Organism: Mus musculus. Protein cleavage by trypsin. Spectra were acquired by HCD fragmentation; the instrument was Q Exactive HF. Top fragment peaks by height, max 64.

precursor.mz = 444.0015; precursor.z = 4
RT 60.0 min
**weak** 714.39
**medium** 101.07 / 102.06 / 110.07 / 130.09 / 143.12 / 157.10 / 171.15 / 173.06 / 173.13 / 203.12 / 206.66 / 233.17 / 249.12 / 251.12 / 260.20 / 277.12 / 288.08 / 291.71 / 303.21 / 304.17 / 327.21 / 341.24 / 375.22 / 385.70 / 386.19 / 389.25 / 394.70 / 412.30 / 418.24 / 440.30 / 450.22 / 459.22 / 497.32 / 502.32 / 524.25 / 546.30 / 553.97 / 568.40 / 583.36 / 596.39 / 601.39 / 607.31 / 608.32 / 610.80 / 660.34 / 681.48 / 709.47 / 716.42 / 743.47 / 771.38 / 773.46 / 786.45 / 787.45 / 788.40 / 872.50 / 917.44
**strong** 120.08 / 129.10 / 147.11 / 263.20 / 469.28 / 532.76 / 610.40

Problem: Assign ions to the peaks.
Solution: 120.08 = imm. F; 532.76 = y8^2; 610.40 = b6; 129.10 = y1-H2O; 147.11 = y1; 660.34 = y5; 788.40 = y6; 553.97 = y14^3; 386.19 = y6-NH3^2; 459.22 = y7^2; 450.22 = y7-H2O^2; 130.09 = y1-NH3; 303.21 = y2; 249.12 = int. FE-CO; 304.17 = int. GVF; 771.38 = y6-NH3; 394.70 = y6^2; 102.06 = imm. E; 709.47 = b7; 412.30 = a4; 327.21 = b3; 610.80 = y10^2; 917.44 = y7; 440.30 = b4; 101.07 = imm. Q; 157.10 = int. GV; 385.70 = y6-H2O^2; 546.30 = y4; 524.25 = y8-NH3^2; 277.12 = int. FE; 418.24 = y3; 681.48 = a7; 143.12 = a2

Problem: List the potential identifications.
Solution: LGRLLGVFEQNQDRK
Confidence: 99%
Alternative assignments: none

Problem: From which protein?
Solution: Diphosphoinositol polyphosphate phosphohydrolase 3-alpha (Nudt10, P0C027), residues 76 to 90.

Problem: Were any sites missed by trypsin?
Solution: 2: after R3 and R14.

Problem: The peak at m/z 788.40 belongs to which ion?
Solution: m/z 788.40 = y6; the last 6 residues (QNQDRK), charge 1+.

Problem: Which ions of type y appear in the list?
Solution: y1, y2, y3, y4, y5, y6, y7, y8, y10 and y14.